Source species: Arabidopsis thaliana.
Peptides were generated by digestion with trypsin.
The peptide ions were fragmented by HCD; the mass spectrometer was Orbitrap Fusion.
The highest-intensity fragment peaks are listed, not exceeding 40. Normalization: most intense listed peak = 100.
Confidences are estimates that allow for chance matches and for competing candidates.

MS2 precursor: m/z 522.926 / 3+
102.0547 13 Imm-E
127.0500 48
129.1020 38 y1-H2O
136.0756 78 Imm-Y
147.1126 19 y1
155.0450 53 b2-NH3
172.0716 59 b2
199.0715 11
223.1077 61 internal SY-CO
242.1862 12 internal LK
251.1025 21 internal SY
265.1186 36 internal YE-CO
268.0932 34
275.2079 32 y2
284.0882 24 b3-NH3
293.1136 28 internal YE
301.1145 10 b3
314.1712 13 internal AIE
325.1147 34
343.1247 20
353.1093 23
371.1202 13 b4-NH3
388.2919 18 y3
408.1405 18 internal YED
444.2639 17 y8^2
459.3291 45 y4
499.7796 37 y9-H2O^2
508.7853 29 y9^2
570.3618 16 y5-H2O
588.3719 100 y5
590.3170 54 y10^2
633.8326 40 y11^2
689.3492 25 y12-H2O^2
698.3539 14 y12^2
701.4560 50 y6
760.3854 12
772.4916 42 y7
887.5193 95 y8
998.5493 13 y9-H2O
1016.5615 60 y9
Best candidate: GNESYEDAIEALKK
ID confidence: 99%
Theoretical neutral mass: 1565.7573 Da
Bond coverage: 12 of 13
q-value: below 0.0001
Measured neutral mass: 1565.756 Da